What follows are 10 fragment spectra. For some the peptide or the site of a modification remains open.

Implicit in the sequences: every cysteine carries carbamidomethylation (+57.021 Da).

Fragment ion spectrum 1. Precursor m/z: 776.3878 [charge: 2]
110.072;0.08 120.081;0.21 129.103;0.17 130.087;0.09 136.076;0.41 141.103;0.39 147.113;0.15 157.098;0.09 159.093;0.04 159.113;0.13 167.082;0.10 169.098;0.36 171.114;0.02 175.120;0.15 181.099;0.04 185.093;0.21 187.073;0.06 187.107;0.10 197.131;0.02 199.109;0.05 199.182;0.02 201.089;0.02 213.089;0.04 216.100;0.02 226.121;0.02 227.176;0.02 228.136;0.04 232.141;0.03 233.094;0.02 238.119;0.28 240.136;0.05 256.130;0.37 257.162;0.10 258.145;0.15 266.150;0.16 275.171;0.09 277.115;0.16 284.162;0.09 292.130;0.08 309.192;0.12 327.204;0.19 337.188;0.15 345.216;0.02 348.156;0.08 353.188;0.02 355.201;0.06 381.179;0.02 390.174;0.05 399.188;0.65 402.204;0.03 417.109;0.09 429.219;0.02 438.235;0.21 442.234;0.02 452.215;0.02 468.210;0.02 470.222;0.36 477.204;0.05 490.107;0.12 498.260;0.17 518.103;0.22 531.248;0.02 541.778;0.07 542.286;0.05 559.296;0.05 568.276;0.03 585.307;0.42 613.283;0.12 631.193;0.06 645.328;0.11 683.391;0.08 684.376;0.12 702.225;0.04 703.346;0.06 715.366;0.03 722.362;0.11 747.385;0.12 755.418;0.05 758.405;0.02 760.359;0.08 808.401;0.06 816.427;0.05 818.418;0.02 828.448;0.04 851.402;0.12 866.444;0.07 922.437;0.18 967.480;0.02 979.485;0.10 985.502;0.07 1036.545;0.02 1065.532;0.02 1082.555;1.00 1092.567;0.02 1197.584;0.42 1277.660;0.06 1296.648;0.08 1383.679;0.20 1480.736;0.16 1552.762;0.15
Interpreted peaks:
m/z 147.113: y1+ +K
m/z 275.171: y2+ +Q
m/z 438.235: y3+ +Y
m/z 585.307: y4+ +F
m/z 684.376: y5+ +V
m/z 755.418: y6+ +A
m/z 985.502: y8+ +TT[Formyl]
m/z 1082.555: y9+ +P
m/z 541.778: y9++
m/z 1197.584: y10+ +D
m/z 1296.648: y11+ +V
m/z 1383.679: y12+ +S
m/z 1480.736: y13+ +P
m/z 169.098: b2+ +AP
m/z 256.130: b3+ +S
m/z 355.201: b4+ +V
m/z 470.222: b5+ +D
m/z 967.480: b10+
m/z 129.103: y1-H2O+
m/z 130.087: y1-NH3+
m/z 257.162: y2-H2O+
m/z 258.145: y2-NH3+
m/z 568.276: y4-NH3+
m/z 866.444: y7-H2O+
m/z 1065.532: y9-NH3+
m/z 238.119: b3-H2O+
m/z 337.188: b4-H2O+
m/z 452.215: b5-H2O+
m/z 141.103: a2+
m/z 228.136: a3+
m/z 327.204: a4+
m/z 442.234: a5+
m/z 157.098: int. PS-CO
m/z 159.113: int. SV-CO
m/z 167.082: int. PS-H2O
m/z 171.114: int. AV
m/z 181.099: int. PT-H2O
m/z 185.093: int. PS
m/z 187.107: int. SV
m/z 199.109: int. PT
m/z 201.089: int. T[Formyl]A
m/z 213.089: int. DP
m/z 266.150: int. PSV-H2O
m/z 284.162: int. PSV
m/z 292.130: int. YQ
m/z 399.188: int. PSVD
m/z 498.260: int. PTT[Formyl]AV
m/z 645.328: int. PTT[Formyl]AVF
m/z 120.081: imm(F)
m/z 136.076: imm(Y)
Rank 1: APSVDPTT[Formyl]AVFYQK 0.70; APSVDPT[Formyl]TAVFYQK 0.15
The peaks do not settle the modification site.
Protein's organism: Sordaria macrospora

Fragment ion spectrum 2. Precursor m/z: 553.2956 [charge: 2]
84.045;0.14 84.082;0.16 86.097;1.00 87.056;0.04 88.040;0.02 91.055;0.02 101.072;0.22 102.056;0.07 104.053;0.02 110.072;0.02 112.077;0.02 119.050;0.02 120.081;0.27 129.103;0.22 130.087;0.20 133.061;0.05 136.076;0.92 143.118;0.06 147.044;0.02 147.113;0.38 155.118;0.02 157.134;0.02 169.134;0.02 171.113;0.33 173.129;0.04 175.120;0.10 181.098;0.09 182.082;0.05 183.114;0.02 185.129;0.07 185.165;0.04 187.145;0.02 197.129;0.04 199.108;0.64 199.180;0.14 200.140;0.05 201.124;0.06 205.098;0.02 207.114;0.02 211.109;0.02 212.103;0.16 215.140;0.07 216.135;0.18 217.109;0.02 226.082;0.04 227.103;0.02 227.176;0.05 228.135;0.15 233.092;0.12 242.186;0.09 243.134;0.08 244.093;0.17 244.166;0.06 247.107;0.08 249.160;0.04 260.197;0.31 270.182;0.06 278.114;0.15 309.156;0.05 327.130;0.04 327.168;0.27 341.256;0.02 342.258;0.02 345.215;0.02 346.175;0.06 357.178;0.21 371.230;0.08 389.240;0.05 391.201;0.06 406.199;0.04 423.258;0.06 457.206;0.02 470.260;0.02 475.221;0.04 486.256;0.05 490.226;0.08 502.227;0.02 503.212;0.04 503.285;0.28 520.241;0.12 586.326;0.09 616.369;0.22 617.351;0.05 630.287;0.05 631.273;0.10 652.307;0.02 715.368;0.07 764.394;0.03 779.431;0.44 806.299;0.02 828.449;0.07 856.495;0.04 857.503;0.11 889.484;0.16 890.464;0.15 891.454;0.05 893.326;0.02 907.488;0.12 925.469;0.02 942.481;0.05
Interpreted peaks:
m/z 147.113: y1+ +K
m/z 260.197: y2+ +I
m/z 389.240: y3+ +E
m/z 503.285: y4+ +N
m/z 616.369: y5+ +L
m/z 779.431: y6+ +Y
m/z 907.488: y7+ +Q
m/z 199.108: b2+ +[Formyl]-AV
m/z 327.168: b3+ +Q
m/z 490.226: b4+ +Y
m/z 129.103: y1-H2O+
m/z 130.087: y1-NH3+
m/z 242.186: y2-H2O+
m/z 371.230: y3-H2O+
m/z 486.256: y4-NH3+
m/z 889.484: y7-H2O+
m/z 890.464: y7-NH3+
m/z 181.098: b2-H2O+
m/z 309.156: b3-H2O+
m/z 171.113: a2+
m/z 200.140: int. VQ-CO
m/z 215.140: int. EI-CO
m/z 226.082: int. NE-H2O
m/z 228.135: int. VQ
m/z 243.134: int. EI
m/z 244.093: int. NE
m/z 357.178: int. LNE
m/z 391.201: int. VQY
m/z 470.260: int. LNEI
m/z 520.241: int. YLNE
m/z 84.045: imm(E-H2O)
m/z 84.082: imm(K-NH3)
m/z 86.097: imm(L/I)
m/z 87.056: imm(N)
m/z 101.072: imm(Q)
m/z 102.056: imm(E)
m/z 136.076: imm(Y)
Rank 1: [Formyl]-AVQYLNEIK 0.80

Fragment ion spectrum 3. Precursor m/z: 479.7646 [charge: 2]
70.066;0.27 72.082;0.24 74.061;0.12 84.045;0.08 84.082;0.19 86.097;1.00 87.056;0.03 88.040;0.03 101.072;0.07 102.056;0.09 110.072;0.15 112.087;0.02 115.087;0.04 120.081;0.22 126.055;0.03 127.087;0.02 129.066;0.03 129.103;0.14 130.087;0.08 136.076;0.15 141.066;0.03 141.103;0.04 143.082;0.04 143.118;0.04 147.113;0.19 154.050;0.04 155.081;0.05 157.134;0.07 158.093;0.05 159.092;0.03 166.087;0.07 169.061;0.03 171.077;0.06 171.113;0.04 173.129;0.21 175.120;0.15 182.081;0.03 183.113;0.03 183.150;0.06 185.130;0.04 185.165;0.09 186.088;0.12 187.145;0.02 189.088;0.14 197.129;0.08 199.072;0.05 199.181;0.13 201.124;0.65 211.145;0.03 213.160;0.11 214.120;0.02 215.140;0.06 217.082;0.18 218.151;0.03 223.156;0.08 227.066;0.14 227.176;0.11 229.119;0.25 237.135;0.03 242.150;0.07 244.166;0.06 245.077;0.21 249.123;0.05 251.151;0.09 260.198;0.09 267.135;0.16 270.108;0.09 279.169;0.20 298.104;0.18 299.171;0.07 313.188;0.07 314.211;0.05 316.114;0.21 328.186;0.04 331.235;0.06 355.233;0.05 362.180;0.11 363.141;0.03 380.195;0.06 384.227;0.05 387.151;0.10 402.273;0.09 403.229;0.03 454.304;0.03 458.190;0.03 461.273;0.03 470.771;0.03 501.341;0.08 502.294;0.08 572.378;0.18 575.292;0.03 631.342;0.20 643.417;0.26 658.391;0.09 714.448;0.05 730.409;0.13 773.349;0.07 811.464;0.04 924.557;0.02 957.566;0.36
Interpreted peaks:
m/z 147.113: y1+ +K
m/z 260.198: y2+ +L
m/z 331.235: y3+ +A
m/z 402.273: y4+ +A
m/z 501.341: y5+ +V
m/z 572.378: y6+ +A
m/z 643.417: y7+ +A
m/z 714.448: y8+ +A
m/z 245.077: b2+ +[Formyl]-DT
m/z 316.114: b3+ +A
m/z 387.151: b4+ +A
m/z 458.190: b5+ +A
m/z 129.103: y1-H2O+
m/z 130.087: y1-NH3+
m/z 314.211: y3-NH3+
m/z 227.066: b2-H2O+
m/z 298.104: b3-H2O+
m/z 217.082: a2+
m/z 214.120: int. AAA
m/z 242.150: int. AAV
m/z 313.188: int. AAAV
m/z 355.233: int. VAAL
m/z 72.082: imm(V)
m/z 74.061: imm(T)
m/z 84.082: imm(K-NH3)
m/z 86.097: imm(L/I)
m/z 88.040: imm(D)
Rank 1: [Formyl]-DTAAAVAALK 0.75; DT[Formyl]AAAVAALK 0.15
The peaks do not settle the modification site.
Protein's organism: Sordaria macrospora

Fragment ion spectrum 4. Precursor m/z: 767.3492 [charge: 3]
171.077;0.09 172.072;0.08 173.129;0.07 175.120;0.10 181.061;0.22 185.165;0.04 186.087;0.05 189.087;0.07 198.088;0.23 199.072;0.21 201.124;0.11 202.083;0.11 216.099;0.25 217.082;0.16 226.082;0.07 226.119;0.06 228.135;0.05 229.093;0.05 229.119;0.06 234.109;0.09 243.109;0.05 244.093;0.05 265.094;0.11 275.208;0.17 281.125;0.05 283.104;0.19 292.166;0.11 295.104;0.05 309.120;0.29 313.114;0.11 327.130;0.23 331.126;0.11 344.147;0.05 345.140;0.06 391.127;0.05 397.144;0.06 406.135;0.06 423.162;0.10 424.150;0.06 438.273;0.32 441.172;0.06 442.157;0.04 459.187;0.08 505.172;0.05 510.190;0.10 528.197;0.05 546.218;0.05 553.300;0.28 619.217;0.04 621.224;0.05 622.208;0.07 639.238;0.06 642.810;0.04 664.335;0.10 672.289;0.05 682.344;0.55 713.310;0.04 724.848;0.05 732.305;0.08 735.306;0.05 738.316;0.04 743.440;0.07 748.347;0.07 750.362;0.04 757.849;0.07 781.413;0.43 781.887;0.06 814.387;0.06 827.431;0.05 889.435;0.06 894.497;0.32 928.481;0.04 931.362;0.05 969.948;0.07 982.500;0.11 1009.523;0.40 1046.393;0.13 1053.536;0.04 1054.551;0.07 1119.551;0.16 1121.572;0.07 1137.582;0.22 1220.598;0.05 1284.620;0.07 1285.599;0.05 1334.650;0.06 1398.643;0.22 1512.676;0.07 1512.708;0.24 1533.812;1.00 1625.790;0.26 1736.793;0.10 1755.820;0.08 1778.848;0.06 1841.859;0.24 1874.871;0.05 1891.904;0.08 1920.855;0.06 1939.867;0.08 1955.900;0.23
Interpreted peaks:
m/z 275.208: y2+ +KK
m/z 438.273: y3+ +Y
m/z 553.300: y4+ +D
m/z 682.344: y5+ +E
m/z 781.413: y6+ +V
m/z 894.497: y7+ +L
m/z 1009.523: y8+ +D
m/z 1137.582: y9+ +Q
m/z 1284.620: y10+ +M[Oxidation]
m/z 642.810: y10++
m/z 1512.708: y12+ +NN
m/z 1625.790: y13+ +L
m/z 1841.859: y15+ +SE
m/z 1955.900: y16+ +N
m/z 217.082: b2+ +[Formyl]-TS
m/z 345.140: b3+ +Q
m/z 459.187: b4+ +N
m/z 546.218: b5+ +S
m/z 664.335: y5-H2O+
m/z 748.347: y12-NH3++
m/z 1891.904: y16-CH4SO+
m/z 969.948: y16-NH3++
m/z 199.072: b2-H2O+
m/z 327.130: b3-H2O+
m/z 441.172: b4-H2O+
m/z 442.157: b4-NH3+
m/z 189.087: a2+
m/z 198.088: int. SQ-H2O
m/z 201.124: int. DL-CO
m/z 202.083: int. NS
m/z 216.099: int. SQ
m/z 228.135: int. LN
m/z 229.093: int. NN
m/z 229.119: int. DL
m/z 243.109: int. QN
m/z 244.093: int. QD
m/z 292.166: int. YK
m/z 313.114: int. NSE-H2O
m/z 331.126: int. NSE
m/z 344.147: int. VED
m/z 391.127: int. M[Oxidation]QD
m/z 505.172: int. NM[Oxidation]QD
Rank 1: [Formyl]-TSQNSELNNM[Oxidation]QDLVEDYKK 0.65; TS[Formyl]QNSELNNM[Oxidation]QDLVEDYKK 0.15; T[Formyl]SQNSELNNM[Oxidation]QDLVEDYKK 0.10
The peaks do not settle the modification site.
Protein's organism: Homo sapiens

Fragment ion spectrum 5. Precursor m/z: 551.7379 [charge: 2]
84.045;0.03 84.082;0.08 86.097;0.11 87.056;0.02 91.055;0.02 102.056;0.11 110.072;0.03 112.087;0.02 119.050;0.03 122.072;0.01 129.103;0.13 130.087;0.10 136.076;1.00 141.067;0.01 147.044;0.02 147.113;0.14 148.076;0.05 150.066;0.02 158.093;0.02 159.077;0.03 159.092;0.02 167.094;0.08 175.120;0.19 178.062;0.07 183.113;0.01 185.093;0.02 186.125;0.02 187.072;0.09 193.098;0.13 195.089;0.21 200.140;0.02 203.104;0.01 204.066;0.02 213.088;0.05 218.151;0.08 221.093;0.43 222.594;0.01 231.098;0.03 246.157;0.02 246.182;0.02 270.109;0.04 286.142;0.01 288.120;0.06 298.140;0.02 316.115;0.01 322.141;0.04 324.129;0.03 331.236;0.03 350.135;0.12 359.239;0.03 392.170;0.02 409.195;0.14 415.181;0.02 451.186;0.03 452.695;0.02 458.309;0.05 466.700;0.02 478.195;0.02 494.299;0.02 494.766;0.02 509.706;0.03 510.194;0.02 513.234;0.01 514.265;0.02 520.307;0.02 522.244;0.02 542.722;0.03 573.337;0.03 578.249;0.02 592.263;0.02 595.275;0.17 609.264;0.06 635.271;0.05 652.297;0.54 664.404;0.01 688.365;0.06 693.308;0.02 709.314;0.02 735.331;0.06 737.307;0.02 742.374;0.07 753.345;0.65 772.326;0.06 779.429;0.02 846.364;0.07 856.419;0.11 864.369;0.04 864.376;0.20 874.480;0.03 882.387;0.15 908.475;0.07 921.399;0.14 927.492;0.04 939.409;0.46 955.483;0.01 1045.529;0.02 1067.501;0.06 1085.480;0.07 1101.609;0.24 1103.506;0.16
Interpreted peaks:
m/z 175.120: y1+ +R
m/z 409.195: y3+ +D[Dehydrated]H
m/z 595.275: y4+ +W
m/z 298.140: y4++
m/z 652.297: y5+ +G
m/z 753.345: y6+ +T
m/z 882.387: y7+ +E
m/z 939.409: y8+ +G
m/z 221.093: b2+ +YG
m/z 350.135: b3+ +E
m/z 451.186: b4+ +T
m/z 158.093: y1-NH3+
m/z 392.170: y3-NH3+
m/z 578.249: y4-NH3+
m/z 635.271: y5-NH3+
m/z 735.331: y6-H2O+
m/z 864.376: y7-H2O+
m/z 921.399: y8-H2O+
m/z 193.098: a2+
m/z 322.141: a3+
m/z 141.067: int. TG-H2O
m/z 159.077: int. TG
m/z 187.072: int. GE
m/z 203.104: int. ET-CO
m/z 213.088: int. ET-H2O
m/z 231.098: int. ET
m/z 270.109: int. GET-H2O
m/z 288.120: int. GET
m/z 84.045: imm(E-H2O)
m/z 102.056: imm(E)
m/z 110.072: imm(H)
m/z 112.087: imm(R-NH3)
m/z 136.076: imm(Y)
m/z 159.092: imm(W)
Rank 1: YGETGWD[Dehydrated]HR 0.90
Chemical formula: C49H63N15O15
Protein's organism: Sordaria macrospora

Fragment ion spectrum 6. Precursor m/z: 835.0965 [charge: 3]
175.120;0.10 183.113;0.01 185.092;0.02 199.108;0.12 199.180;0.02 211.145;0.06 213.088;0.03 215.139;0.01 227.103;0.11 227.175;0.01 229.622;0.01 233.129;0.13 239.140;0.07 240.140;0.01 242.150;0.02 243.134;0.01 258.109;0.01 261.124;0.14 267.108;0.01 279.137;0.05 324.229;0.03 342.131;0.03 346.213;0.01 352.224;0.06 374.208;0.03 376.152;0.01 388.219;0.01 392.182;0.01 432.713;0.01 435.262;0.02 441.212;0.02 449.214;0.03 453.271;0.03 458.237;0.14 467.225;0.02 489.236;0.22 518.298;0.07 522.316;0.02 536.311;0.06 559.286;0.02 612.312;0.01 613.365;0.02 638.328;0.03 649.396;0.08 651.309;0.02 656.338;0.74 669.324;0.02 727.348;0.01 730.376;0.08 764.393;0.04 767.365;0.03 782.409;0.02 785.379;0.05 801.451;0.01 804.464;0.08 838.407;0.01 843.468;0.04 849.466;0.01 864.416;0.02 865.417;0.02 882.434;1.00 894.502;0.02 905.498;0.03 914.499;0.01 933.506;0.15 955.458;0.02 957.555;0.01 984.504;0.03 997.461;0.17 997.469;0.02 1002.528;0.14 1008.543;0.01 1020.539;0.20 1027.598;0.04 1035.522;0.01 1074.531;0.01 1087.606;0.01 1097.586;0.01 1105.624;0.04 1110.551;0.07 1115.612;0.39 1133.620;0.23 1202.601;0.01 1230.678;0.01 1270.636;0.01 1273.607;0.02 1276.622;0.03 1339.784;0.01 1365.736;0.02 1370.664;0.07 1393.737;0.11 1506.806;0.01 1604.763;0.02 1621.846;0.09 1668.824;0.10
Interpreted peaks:
m/z 175.120: y1+ +R
m/z 458.237: y4+ +PAD
m/z 229.622: y4++
m/z 559.286: y5+ +T
m/z 656.338: y6+ +P
m/z 785.379: y7+ +E
m/z 882.434: y8+ +P
m/z 997.461: y9+ +D
m/z 1110.551: y10+ +I
m/z 1273.607: y11+ +Y
m/z 1370.664: y12+ +P
m/z 239.140: b2+ +[Formyl]-PL
m/z 352.224: b3+ +I
m/z 453.271: b4+ +T
m/z 804.464: b7+ +TIH
m/z 933.506: b8+ +E
m/z 1020.539: b9+ +S
m/z 1133.620: b10+ +L
m/z 1230.678: b11+ +P
m/z 1393.737: b12+ +Y
m/z 1621.846: b14+ +ID
m/z 441.212: y4-NH3+
m/z 638.328: y6-H2O+
m/z 767.365: y7-H2O+
m/z 864.416: y8-H2O+
m/z 865.417: y8-NH3+
m/z 432.713: y8-H2O++
m/z 435.262: b4-H2O+
m/z 536.311: b5-H2O+
m/z 649.396: b6-H2O+
m/z 1002.528: b9-H2O+
m/z 1115.612: b10-H2O+
m/z 211.145: a2+
m/z 324.229: a3+
m/z 1105.624: a10+
m/z 1365.736: a12+
m/z 185.092: int. DP-CO
m/z 199.108: int. PT
m/z 199.180: int. LI-CO
m/z 213.088: int. DP
m/z 215.139: int. IT
m/z 227.103: int. PE
m/z 227.175: int. LI
m/z 233.129: int. PY-CO
m/z 261.124: int. PY
m/z 267.108: int. HE
m/z 342.131: int. DPE
m/z 374.208: int. LPY
m/z 392.182: int. YID
m/z 467.225: int. IHES
m/z 489.236: int. PYID
Rank 1: [Formyl]-PLITTIHESLPYIDPEPTPADR 0.85
Chemical formula: C113H175N27O37
Protein's organism: Sordaria macrospora

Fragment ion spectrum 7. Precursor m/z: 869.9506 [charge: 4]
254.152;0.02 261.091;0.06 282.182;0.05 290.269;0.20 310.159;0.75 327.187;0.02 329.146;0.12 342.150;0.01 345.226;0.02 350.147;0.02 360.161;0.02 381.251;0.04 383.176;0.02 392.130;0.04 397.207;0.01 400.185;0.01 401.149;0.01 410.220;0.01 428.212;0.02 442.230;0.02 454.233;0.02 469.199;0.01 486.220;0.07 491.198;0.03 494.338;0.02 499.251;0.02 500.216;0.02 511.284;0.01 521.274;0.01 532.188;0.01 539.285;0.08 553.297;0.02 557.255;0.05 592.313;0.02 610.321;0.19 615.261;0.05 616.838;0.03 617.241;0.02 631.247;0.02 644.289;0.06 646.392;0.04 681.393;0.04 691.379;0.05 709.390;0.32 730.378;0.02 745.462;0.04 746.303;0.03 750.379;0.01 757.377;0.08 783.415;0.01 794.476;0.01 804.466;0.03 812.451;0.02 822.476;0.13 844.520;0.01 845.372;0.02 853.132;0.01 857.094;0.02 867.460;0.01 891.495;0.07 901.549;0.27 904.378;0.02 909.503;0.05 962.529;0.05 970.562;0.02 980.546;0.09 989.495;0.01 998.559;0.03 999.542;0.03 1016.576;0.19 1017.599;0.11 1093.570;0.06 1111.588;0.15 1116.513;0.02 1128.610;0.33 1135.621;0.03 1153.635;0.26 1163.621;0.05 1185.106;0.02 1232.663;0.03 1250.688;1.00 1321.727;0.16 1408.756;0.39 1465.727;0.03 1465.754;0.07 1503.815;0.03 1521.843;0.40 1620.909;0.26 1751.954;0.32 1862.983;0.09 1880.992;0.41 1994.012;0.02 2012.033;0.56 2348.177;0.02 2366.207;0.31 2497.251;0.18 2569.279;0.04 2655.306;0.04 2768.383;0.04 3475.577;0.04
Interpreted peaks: -
Rank 1: no peptide assigned

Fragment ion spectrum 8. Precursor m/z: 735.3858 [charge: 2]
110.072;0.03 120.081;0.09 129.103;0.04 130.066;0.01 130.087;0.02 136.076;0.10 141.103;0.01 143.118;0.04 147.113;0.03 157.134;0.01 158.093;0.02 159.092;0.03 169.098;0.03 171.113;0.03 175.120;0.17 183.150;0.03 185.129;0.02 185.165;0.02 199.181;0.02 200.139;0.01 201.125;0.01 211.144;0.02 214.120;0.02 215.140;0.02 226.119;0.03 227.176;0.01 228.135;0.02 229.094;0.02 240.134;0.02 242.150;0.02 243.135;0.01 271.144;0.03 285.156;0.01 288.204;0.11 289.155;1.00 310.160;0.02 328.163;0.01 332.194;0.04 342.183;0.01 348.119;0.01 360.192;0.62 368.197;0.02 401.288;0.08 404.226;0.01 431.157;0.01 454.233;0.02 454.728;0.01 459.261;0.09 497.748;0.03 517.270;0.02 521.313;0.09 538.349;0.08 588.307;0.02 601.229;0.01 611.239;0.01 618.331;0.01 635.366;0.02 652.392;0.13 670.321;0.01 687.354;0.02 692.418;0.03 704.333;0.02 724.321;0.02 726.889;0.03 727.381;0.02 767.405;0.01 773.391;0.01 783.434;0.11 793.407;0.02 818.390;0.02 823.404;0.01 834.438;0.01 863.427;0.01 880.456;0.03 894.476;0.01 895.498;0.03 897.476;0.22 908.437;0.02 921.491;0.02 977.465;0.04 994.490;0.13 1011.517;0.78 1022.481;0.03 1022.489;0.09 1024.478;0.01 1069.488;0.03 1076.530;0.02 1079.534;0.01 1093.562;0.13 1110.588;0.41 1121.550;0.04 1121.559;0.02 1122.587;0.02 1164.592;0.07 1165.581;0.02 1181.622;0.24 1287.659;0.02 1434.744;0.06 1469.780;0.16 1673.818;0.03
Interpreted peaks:
m/z 175.120: y1+ +R
m/z 288.204: y2+ +L
m/z 401.288: y3+ +I
m/z 538.349: y4+ +H
m/z 652.392: y5+ +N
m/z 783.434: y6+ +M
m/z 897.476: y7+ +N
m/z 1011.517: y8+ +N
m/z 1110.588: y9+ +V
m/z 1181.622: y10+ +A
m/z 289.155: b2+ +[Formyl]-FL
m/z 360.192: b3+ +A
m/z 459.261: b4+ +V
m/z 687.354: b6+ +NN
m/z 818.390: b7+ +M
m/z 1069.488: b9+ +NH
m/z 158.093: y1-NH3+
m/z 635.366: y5-NH3+
m/z 880.456: y7-NH3+
m/z 994.490: y8-NH3+
m/z 497.748: y8-NH3++
m/z 1093.562: y9-NH3+
m/z 1164.592: y10-NH3+
m/z 271.144: b2-H2O+
m/z 342.183: b3-H2O+
m/z 670.321: b6-NH3+
m/z 332.194: a3+
m/z 1469.780: parent+
m/z 143.118: int. AV-CO
m/z 157.134: int. LA-CO
m/z 171.113: int. AV
m/z 185.129: int. LA
m/z 199.181: int. IL-CO
m/z 214.120: int. VN
m/z 227.176: int. IL
m/z 229.094: int. NN
m/z 285.156: int. AVN
m/z 328.163: int. VNN
m/z 110.072: imm(H)
m/z 120.081: imm(F)
Rank 1: [Formyl]-FLAVNNMNHILR 0.80

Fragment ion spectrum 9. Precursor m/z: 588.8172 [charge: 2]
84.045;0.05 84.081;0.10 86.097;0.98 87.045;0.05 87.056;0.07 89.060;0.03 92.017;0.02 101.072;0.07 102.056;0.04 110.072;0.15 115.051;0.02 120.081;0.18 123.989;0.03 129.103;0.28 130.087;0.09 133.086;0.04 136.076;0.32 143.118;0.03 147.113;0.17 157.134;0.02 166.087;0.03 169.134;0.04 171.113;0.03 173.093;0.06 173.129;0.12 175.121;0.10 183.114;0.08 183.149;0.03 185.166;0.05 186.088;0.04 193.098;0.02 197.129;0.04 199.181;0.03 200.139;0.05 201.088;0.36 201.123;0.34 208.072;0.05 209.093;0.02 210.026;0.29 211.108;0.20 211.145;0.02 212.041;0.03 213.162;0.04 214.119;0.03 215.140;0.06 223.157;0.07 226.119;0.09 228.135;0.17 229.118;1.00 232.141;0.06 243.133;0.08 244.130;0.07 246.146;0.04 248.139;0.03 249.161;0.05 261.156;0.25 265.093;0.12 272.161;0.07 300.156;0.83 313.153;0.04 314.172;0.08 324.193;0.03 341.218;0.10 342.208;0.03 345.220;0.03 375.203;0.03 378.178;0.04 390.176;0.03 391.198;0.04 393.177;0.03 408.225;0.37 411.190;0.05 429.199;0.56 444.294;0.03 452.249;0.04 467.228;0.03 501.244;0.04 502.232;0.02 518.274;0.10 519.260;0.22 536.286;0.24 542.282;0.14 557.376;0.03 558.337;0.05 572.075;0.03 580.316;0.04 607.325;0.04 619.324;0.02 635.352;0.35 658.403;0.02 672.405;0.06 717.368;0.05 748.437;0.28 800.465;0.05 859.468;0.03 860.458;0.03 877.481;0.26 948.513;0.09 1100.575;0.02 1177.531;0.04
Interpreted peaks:
m/z 147.113: y1+ +K
m/z 261.156: y2+ +N
m/z 408.225: y3+ +F
m/z 536.286: y4+ +Q
m/z 635.352: y5+ +V
m/z 748.437: y6+ +L
m/z 877.481: y7+ +E
m/z 948.513: y8+ +A
m/z 229.118: b2+ +[Formyl]-SL
m/z 300.156: b3+ +A
m/z 429.199: b4+ +E
m/z 542.282: b5+ +L
m/z 129.103: y1-H2O+
m/z 130.087: y1-NH3+
m/z 244.130: y2-NH3+
m/z 391.198: y3-NH3+
m/z 518.274: y4-H2O+
m/z 519.260: y4-NH3+
m/z 859.468: y7-H2O+
m/z 860.458: y7-NH3+
m/z 211.108: b2-H2O+
m/z 411.190: b4-H2O+
m/z 201.123: a2+
m/z 272.161: a3+
m/z 173.093: int. AE-CO
m/z 185.166: int. LV-CO
m/z 200.139: int. VQ-CO
m/z 201.088: int. AE
m/z 213.162: int. LV
m/z 215.140: int. EL-CO
m/z 228.135: int. VQ
m/z 243.133: int. EL
m/z 314.172: int. LAE
m/z 341.218: int. LVQ
m/z 375.203: int. VQF
m/z 390.176: int. QFN
m/z 84.045: imm(E-H2O)
m/z 84.081: imm(K-NH3)
m/z 86.097: imm(L/I)
m/z 87.056: imm(N)
m/z 101.072: imm(Q)
m/z 102.056: imm(E)
m/z 120.081: imm(F)
Rank 1: [Formyl]-SLAELVQFNK 0.90
Chemical formula: C53H85N13O17
Protein's organism: Sordaria macrospora

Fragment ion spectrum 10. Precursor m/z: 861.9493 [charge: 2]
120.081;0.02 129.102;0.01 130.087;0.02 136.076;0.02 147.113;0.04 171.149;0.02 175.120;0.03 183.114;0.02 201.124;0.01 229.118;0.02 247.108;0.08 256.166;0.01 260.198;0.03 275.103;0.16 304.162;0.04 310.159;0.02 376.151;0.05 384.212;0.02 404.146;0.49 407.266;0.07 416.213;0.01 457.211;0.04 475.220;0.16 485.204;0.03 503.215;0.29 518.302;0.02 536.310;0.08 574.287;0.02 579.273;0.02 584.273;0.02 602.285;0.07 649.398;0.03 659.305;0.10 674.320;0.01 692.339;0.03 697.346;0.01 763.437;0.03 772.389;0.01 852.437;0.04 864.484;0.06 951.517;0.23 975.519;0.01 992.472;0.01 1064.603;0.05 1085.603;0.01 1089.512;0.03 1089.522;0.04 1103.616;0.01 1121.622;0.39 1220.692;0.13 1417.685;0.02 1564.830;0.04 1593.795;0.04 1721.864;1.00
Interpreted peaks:
m/z 147.113: y1+ +K
m/z 260.198: y2+ +L
m/z 407.266: y3+ +F
m/z 536.310: y4+ +E
m/z 649.398: y5+ +I
m/z 763.437: y6+ +N
m/z 864.484: y7+ +T
m/z 951.517: y8+ +S
m/z 1064.603: y9+ +L
m/z 1121.622: y10+ +G
m/z 1220.692: y11+ +V
m/z 275.103: b2+ +E[Dehydrated]Y
m/z 404.146: b3+ +E
m/z 503.215: b4+ +V
m/z 602.285: b5+ +V
m/z 659.305: b6+ +G
m/z 772.389: b7+ +L
m/z 129.102: y1-H2O+
m/z 130.087: y1-NH3+
m/z 518.302: y4-H2O+
m/z 1103.616: y10-H2O+
m/z 485.204: b4-H2O+
m/z 584.273: b5-H2O+
m/z 247.108: a2+
m/z 376.151: a3+
m/z 475.220: a4+
m/z 574.287: a5+
m/z 183.114: int. LS-H2O
m/z 201.124: int. LS
m/z 229.118: int. EV
m/z 256.166: int. VVG
m/z 416.213: int. LSTN
m/z 120.081: imm(F)
m/z 136.076: imm(Y)
Rank 1: E[Dehydrated]YEVVGLSTNIEFLK 0.50; EYE[Dehydrated]VVGLSTNIEFLK 0.35
The peaks do not settle the modification site.
Protein's organism: Sordaria macrospora

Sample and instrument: The origin of the sample is Sordaria macrospora. Sample details: material: mycelium; medium: Sordaria Westergaard's medium with 50 nM biotin and 40 mg/L arginine; time: 4 days growth; treatment: biotin boost 10 µM, 30 min; extract: biotin affinity purification (Strep-Tactin). Peptides were generated by digestion with trypsin. Recorded on Q Exactive HF. Fragments with a clear isotope pattern were recalculated as singly charged ions.